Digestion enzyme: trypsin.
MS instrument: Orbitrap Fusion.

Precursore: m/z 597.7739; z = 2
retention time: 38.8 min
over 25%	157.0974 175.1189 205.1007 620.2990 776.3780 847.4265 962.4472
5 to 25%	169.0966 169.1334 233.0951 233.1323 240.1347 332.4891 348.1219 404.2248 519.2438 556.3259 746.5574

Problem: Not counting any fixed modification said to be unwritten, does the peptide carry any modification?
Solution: Modifications to report: none.

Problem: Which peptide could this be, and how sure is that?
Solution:
  TMDAGVTDAASR (secure)

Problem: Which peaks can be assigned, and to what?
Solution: 157.10 [int. GV], 962.45 [y10+], 205.10 [a2+], 175.12 [y1+], 847.43 [y9+], 620.30 [y6+], 404.22 [y4+], 233.10 [b2+], 348.12 [b3+]

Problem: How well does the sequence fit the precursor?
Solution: Since the calculated m/z is 597.7746, the error works out to -1.2 ppm.

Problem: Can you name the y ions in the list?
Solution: y1, y4, y6, y9 and y10.

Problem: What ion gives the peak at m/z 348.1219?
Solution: m/z 348.1219: b3+, the first 3 residues (TMD), charge 1+.

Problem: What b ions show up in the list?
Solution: b2 and b3.